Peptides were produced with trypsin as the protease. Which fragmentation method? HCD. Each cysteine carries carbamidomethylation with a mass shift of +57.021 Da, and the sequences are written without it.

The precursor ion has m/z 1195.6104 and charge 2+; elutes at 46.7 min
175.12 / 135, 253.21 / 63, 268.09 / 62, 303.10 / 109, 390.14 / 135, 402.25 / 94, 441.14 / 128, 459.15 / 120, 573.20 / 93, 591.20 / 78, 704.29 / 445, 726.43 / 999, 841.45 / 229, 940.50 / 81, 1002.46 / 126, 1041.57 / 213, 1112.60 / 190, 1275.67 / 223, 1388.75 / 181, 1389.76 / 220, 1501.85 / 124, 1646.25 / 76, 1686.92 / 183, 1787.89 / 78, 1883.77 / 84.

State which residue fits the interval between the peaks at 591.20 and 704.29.
Difference 113.09, in line with leucine or isoleucine (L/I) (residue mass 113.08).

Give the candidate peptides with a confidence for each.
[Acetyl]-MESSNIGQILYATVDPNINIR
Estimated confidence: firm, 99%

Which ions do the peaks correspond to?
| m/z | ion |
|---|---|
| 175.12 | y1 |
| 303.10 | b2 |
| 390.14 | b3 |
| 402.25 | y3 |
| 459.15 | b4-H2O |
| 573.20 | b5-H2O |
| 591.20 | b5 |
| 704.29 | b6 |
| 726.43 | y6 |
| 841.45 | y7 |
| 1002.46 | b9 |
| 1041.57 | y9 |
| 1112.60 | y10 |
| 1275.67 | y11 |
| 1388.75 | y12 |
| 1389.76 | y12 isotope |
| 1501.85 | y13 |
| 1686.92 | y15 |